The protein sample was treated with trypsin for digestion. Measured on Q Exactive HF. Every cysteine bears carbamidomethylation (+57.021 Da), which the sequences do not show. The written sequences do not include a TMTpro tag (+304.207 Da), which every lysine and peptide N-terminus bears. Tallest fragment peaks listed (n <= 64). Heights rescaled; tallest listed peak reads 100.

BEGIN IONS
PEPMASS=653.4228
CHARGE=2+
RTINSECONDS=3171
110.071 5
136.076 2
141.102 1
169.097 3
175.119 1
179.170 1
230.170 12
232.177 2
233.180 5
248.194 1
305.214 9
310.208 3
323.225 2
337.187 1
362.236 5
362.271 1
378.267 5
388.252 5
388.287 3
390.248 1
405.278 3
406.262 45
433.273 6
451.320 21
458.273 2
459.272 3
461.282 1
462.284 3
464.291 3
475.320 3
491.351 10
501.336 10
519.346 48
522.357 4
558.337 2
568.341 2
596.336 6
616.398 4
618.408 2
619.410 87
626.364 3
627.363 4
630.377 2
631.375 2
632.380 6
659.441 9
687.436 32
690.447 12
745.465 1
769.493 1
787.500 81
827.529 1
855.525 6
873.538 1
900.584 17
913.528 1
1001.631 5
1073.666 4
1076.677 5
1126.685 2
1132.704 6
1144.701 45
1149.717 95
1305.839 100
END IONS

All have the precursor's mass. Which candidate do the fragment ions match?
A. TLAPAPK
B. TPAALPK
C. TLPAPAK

Candidate C: TLPAPAK. Number of matched b and y ions: 8 for A, 4 for B and 11 for C.

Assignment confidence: firm
Fragment ions:
1305.84 → precursor
619.41 → y3
787.50 → y5
519.35 → b2
406.26 → b1
687.44 → b4
451.32 → y1
900.58 → y6
690.45 → y4
491.35 → a2
501.34 → b2-H2O
659.44 → a4
305.21 → cleaved tag
855.53 → b6
378.27 → a1
522.36 → y2
616.40 → b3
169.10 → int PA
337.19 → int PAPA
827.53 → a6
141.10 → int PA-CO